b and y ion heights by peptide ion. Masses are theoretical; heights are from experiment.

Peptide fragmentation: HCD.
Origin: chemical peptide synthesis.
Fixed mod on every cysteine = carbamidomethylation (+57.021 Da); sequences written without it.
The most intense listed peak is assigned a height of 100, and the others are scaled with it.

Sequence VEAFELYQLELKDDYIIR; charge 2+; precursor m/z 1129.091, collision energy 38
175.119: 35 "y1"
229.118: 76 "b2"
288.203: 12 "y2"
300.155: 70 "b3"
401.287: 10 "y3"
447.224: 12 "b4"
564.350: 100 "y4"
576.266: 9 "b5"
679.377: 69 "y5"
689.350: 4 "b6"
794.404: 30 "y6"
852.414: 3 "b7"
922.499: 29 "y7"
1035.583: 42 "y8"
1164.626: 39 "y9"
1277.710: 45 "y10"
1405.769: 27 "y11"
1568.832: 27 "y12"
1681.916: 4 "y13"

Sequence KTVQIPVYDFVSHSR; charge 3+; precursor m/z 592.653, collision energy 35
175.119: 19 "y1"
200.109: 7 "y3^2"
229.142: 2 "b4^2"
230.150: 4 "b2"
243.625: 12 "y4^2"
262.151: 13 "y2"
285.684: 2 "b5^2"
293.159: 7 "y5^2"
329.218: 3 "b3"
334.211: 10 "b6^2"
366.693: 11 "y6^2"
383.745: 1 "b7^2"
399.210: 19 "y3"
424.206: 5 "y7^2"
457.277: 15 "b4"
465.276: 1 "b8^2"
486.242: 100 "y4"
505.738: 13 "y8^2"
522.790: 1 "b9^2"
555.272: 2 "y9^2"
570.361: 84 "b5"
585.310: 48 "y5"
603.799: 27 "y10^2"
660.341: 3 "y11^2"
667.414: 4 "b6"
732.379: 42 "y6"
766.482: 31 "b7"
824.428: 1 "y14^2"
847.406: 44 "y7"
929.545: 3 "b8"
1010.469: 38 "y8"
1044.572: 15 "b9"
1109.537: 6 "y9"
1191.641: 4 "b10"
1206.590: 25 "y10"

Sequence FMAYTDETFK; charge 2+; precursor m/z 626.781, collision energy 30
147.113: 8 "y1"
279.116: 39 "b2"
294.181: 5 "y2"
350.153: 14 "b3"
395.229: 9 "y3"
452.208: 1 "y7^2"
524.271: 8 "y4"
553.247: 1 "y9^2"
639.298: 9 "y5"
740.346: 26 "y6"
903.409: 33 "y7"
974.447: 100 "y8"
1105.487: 11 "y9"

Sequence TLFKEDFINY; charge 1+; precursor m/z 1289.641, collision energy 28
215.139: 11 "b2"
362.207: 11 "b3"
490.302: 8 "b4"
619.345: 37 "b5"
734.372: 47 "b6"
881.440: 59 "b7"
928.441: 19 "y7"
994.524: 100 "b8"
1075.510: 21 "y8"
1108.567: 42 "b9"

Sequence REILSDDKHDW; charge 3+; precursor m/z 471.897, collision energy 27
205.097: 25 "y1"
256.663: 3 "b4^2"
286.151: 11 "b2"
293.143: 11 "y4^2"
300.179: 4 "b5^2"
320.124: 20 "y2"
350.656: 58 "y5^2"
399.235: 93 "b3"
408.170: 9 "y6^2"
451.686: 24 "y7^2"
457.183: 15 "y3"
508.228: 4 "y8^2"
512.319: 47 "b4"
547.783: 19 "b9^2"
564.770: 1 "y9^2"
585.278: 10 "y4"
599.351: 10 "b5"
605.297: 100 "b10^2"
700.305: 15 "y5"
714.378: 46 "b6"
815.332: 22 "y6"
829.405: 15 "b7"
902.364: 34 "y7"
957.500: 15 "b8"
1015.448: 2 "y8"

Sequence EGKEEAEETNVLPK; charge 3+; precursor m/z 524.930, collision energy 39
147.113: 20 "y1"
244.166: 100 "y2"
315.166: 21 "b3"
357.250: 21 "y3"
444.209: 12 "b4"
456.318: 7 "y4"
570.361: 8 "y5"
573.251: 5 "b5"
644.289: 6 "b6"
671.409: 9 "y6"
773.331: 2 "b7"
800.451: 6 "y7"
902.374: 2 "b8"

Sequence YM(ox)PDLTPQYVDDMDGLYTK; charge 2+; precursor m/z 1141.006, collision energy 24
248.160: 3 "y2"
311.106: 22 "b2"
411.224: 5 "y3"
523.186: 3 "b4"
581.329: 7 "y5"
636.270: 10 "b5"
696.356: 3 "y6"
737.317: 28 "b6"
772.851: 6 "y13^2"
823.374: 3 "y14^2"
827.397: 3 "y7"
942.424: 3 "y8"
985.956: 100 "y17^2"
1057.451: 7 "y9"
1059.474: 2 "y18^2"
1156.519: 6 "y10"
1319.582: 5 "y11"
1544.694: 83 "y13"
1645.741: 18 "y14"
1758.825: 4 "y15"
1970.905: 15 "y17"

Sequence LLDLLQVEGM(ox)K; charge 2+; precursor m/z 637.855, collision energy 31
147.113: 18 "y1"
227.175: 48 "b2"
294.148: 5 "y2"
342.202: 100 "b3"
351.170: 23 "y3"
354.173: 8 "y6^2"
410.715: 2 "y7^2"
455.286: 31 "b4"
467.257: 2 "y8^2"
480.212: 22 "y4"
568.370: 6 "b5"
579.281: 28 "y5"
581.313: 5 "y10^2"
707.339: 47 "y6"
820.423: 46 "y7"
933.507: 19 "y8"
1048.534: 72 "y9"
1161.618: 8 "y10"

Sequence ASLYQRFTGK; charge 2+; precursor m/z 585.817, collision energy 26
147.113: 20 "y1"
159.076: 16 "b2"
204.134: 46 "y2"
272.160: 16 "b3"
305.182: 20 "y3"
368.709: 2 "y6^2"
433.730: 1 "b7^2"
435.224: 6 "b4"
450.240: 45 "y7^2"
452.250: 12 "y4"
484.253: 2 "b8^2"
506.782: 100 "y8^2"
512.764: 2 "b9^2"
550.298: 91 "y9^2"
563.282: 3 "b5"
608.352: 28 "y5"
719.383: 22 "b6"
736.410: 59 "y6"
866.452: 16 "b7"
899.473: 88 "y7"
967.500: 37 "b8"
1012.557: 24 "y8"
1024.521: 25 "b9"
1099.589: 4 "y9"

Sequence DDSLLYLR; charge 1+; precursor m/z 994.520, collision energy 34
175.119: 44 "y1"
231.061: 4 "b2"
288.203: 7 "y2"
318.093: 27 "b3"
431.177: 34 "b4"
451.266: 7 "y3"
544.261: 22 "b5"
564.350: 4 "y4"
677.434: 3 "y5"
707.325: 7 "b6"
764.466: 100 "y6"
820.409: 1 "b7"
879.493: 37 "y7"

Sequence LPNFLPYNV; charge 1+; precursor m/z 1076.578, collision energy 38
211.144: 46 "b2"
232.129: 32 "y2"
325.187: 100 "b3"
395.193: 10 "y3"
472.255: 98 "b4"
492.245: 24 "y4"
585.340: 5 "b5"
605.329: 4 "y5"